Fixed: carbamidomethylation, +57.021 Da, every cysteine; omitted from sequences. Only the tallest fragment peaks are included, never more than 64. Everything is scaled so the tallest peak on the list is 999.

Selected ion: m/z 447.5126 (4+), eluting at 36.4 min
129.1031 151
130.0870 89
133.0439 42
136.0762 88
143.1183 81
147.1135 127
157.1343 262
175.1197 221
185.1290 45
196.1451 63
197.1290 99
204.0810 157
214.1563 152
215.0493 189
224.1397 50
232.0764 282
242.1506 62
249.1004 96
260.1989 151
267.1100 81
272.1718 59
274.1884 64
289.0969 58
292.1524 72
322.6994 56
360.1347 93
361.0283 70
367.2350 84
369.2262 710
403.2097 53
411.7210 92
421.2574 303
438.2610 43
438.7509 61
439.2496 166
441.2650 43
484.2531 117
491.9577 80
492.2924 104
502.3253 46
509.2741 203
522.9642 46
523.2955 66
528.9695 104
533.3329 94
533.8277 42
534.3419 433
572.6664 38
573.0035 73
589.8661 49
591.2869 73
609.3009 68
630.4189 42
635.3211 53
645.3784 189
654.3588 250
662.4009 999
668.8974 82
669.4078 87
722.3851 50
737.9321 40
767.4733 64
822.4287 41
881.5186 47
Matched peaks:
m/z 147.1135: y1 +K
m/z 260.1989: y2 +I
m/z 502.3253: y4 +LE
m/z 630.4189: y5 +K
m/z 767.4733: y6 +H
m/z 881.5186: y7 +N
m/z 441.2650: y7^2
m/z 533.3329: y9^2 +AI
m/z 589.8661: y10^2 +L
m/z 668.8974: y12^2 +SA
m/z 491.9577: y13^3 +H
m/z 572.6664: y15^3 +LE
m/z 185.1290: b2 +AL
m/z 609.3009: b6
m/z 722.3851: b7 +L
m/z 129.1031: y1-H2O
m/z 130.0870: y1-NH3
m/z 591.2869: b6-H2O
m/z 157.1343: a2
m/z 492.2924: y13^3 iso1
m/z 573.0035: y15^3 iso1
Best hit: ALEHSALAINHKLEIK
Reliability: very strong
Modified residues: none
Share of listed intensity explained: 22%
Bonds covered: 12 of 15
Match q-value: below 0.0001
Species: Homo sapiens
Precursor neutral mass: 1786.021 Da
Residues the ladder does not order: S5-A6, A8-I9, L13-E14
Likely interfering peptide: ACQIFVR (2+), giving y1 175.1197, b2 232.0764, y2 274.1884, b3 360.1347, y3 421.2574, y4 534.3419, y5 662.4009, y6 822.4287

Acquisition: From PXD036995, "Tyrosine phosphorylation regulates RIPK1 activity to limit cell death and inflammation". The sample was taken from Homo sapiens. Sample conditions: strain: HEK293T; material: cells; genotype: overexpression of Flag-tagged human RIPK1; treatment: anti-Flag pull-down of Flag-RIPK1; extract: anti-Flag immunoprecipitate, in-gel tryptic digest. Proteolysis: trypsin. MS2 spectra: HCD, acquired on Orbitrap Fusion.